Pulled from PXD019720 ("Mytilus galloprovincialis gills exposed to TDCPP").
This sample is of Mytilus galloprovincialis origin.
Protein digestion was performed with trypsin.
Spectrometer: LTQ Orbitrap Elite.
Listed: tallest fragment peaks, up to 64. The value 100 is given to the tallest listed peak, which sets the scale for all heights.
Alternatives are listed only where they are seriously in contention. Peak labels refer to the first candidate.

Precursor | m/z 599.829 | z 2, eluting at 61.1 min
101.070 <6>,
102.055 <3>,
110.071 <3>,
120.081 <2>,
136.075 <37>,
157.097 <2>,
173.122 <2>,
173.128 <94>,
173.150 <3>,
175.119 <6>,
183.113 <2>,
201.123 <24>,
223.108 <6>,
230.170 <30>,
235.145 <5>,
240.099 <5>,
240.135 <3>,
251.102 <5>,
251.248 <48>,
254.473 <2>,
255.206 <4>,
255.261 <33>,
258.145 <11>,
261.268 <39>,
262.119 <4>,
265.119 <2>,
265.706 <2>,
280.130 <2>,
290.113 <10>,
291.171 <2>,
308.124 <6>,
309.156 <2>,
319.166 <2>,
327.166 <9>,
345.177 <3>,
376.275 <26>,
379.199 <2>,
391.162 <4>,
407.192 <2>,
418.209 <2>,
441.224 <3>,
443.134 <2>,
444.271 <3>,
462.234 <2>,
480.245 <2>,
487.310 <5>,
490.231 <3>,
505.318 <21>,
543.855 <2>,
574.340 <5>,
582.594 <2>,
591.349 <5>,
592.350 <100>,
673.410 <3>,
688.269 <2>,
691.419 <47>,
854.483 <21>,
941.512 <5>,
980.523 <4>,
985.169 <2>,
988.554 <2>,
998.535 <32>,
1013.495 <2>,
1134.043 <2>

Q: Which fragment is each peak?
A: 376.275 [y1], 505.318 [y2], 592.350 [y3], 691.419 [y4], 854.483 [y5], 941.512 [y6], 998.535 [y7], 201.123 [b2], 258.145 [b3], 345.177 [b4], 487.310 [y2-H2O], 574.340 [y3-H2O], 673.410 [y4-H2O], 980.523 [y7-H2O], 183.113 [b2-H2O], 240.135 [b3-H2O], 327.166 [b4-H2O], 490.231 [b5-H2O], 173.128 [a2], 157.097 [internal VG], 223.108 [internal SY-CO], 251.102 [internal SY], 290.113 [internal GSY-H2O], 308.124 [internal GSY], 407.192 [internal VGSY], 102.055 [imm(E)], 136.075 [imm(Y)], 230.170 [tag ion]

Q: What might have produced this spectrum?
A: TVGSYVSEK(tmt)
Estimated probability: 0.99
Other candidates: nothing close